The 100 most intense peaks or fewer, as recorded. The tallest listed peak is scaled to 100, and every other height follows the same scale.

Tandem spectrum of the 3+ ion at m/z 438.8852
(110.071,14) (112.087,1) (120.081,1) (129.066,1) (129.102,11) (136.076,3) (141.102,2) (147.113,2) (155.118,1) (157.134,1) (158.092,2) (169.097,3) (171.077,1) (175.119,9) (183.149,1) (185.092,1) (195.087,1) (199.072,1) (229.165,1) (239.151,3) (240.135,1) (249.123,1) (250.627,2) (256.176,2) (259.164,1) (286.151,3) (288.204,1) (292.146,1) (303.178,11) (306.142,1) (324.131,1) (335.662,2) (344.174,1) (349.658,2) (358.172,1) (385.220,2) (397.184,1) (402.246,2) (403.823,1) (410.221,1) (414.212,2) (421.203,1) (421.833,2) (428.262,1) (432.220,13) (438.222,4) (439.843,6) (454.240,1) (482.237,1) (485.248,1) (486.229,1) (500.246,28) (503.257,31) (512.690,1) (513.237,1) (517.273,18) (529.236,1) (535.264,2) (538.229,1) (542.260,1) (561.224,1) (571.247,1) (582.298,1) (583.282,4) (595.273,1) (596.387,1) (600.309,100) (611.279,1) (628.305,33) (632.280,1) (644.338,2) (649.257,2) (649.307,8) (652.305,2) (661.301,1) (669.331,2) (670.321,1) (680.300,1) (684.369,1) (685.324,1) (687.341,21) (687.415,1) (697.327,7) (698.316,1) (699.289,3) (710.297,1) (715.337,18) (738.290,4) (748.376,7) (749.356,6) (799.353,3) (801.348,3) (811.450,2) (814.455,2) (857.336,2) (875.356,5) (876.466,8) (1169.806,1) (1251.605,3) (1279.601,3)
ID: VREDQSPAEQR (99%)
Mods: none | Elemental formula: C52H87N19O21 | Mass error: +1.0 ppm | Order not shown by the fragments: V1-R2
Explained peaks: 112.087 imm R-NH3, 120.081 b2-NH3 2+, 141.102 int. PA-CO, 158.092 y1-NH3, 169.097 int. PA, 175.119 y1, 185.092 int. SP, 239.151 b2-NH3, 250.627 b4 2+, 256.176 b2, 286.151 y2-NH3, 292.146 y5-NH3 2+, 303.178 y2, 306.142 b5-NH3 2+, 335.662 y6-NH3 2+, 344.174 y6 2+, 349.658 b6-NH3 2+, 358.172 b6 2+, 385.220 b3, 414.212 y3-H2O, 432.220 y3, 482.237 b4-H2O, 485.248 y4-H2O, 486.229 y4-NH3, 500.246 b4, 503.257 y4, 529.236 int. REDQ, 582.298 y5-H2O, 583.282 y5-NH3, 600.309 y5, 611.279 b5-NH3, 628.305 b5, 669.331 y6-H2O, 670.321 y6-NH3, 687.341 y6, 697.327 b6-H2O, 698.316 b6-NH3, 715.337 b6

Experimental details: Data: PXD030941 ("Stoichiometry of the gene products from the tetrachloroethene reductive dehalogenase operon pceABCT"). Peptides were generated by digestion with trypsin. Acquisition instrument: Orbitrap Exploris 480.